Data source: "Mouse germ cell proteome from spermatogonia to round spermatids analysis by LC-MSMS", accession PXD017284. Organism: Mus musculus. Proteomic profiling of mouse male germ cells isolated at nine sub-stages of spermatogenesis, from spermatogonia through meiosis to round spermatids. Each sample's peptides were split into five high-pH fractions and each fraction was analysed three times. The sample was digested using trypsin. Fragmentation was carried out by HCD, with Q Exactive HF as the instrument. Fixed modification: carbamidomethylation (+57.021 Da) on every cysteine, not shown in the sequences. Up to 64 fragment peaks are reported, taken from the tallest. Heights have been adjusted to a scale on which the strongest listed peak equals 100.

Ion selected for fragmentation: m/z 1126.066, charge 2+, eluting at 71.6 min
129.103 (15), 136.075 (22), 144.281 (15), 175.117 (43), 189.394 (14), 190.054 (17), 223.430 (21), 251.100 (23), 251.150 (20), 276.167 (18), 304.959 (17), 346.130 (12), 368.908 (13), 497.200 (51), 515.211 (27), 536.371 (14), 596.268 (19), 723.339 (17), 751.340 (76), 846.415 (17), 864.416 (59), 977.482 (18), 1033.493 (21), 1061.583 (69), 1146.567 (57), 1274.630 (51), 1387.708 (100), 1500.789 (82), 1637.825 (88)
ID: SYYTVHLLQLENINTGETR
ID confidence: high
Chemical formula: C99H155N27O33; Monoisotopic mass: 2250.1281 Da; Intensity explained: 78%; Bond coverage: 10 of 18; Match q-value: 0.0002; From protein: Tyrosine-protein phosphatase non-receptor type 2 (Ptpn2, Q06180); Location: 152-170; Organism: Mus musculus; Order not fixed by the main ion series: S1-Y2, Y3-T4, E11-E17
Peak assignments: 175.12 [y1] | 276.17 [y2] | 1033.49 [y9] | 1146.57 [y10] | 1274.63 [y11] | 1387.71 [y12] | 1500.79 [y13] | 1637.83 [y14] | 251.10 [b2] | 515.21 [b4] | 751.34 [b6] | 864.42 [b7] | 497.20 [b4-H2O] | 596.27 [b5-H2O] | 846.42 [b7-H2O] | 723.34 [a6] | 251.15 [int. HL] | 136.08 [imm(Y)]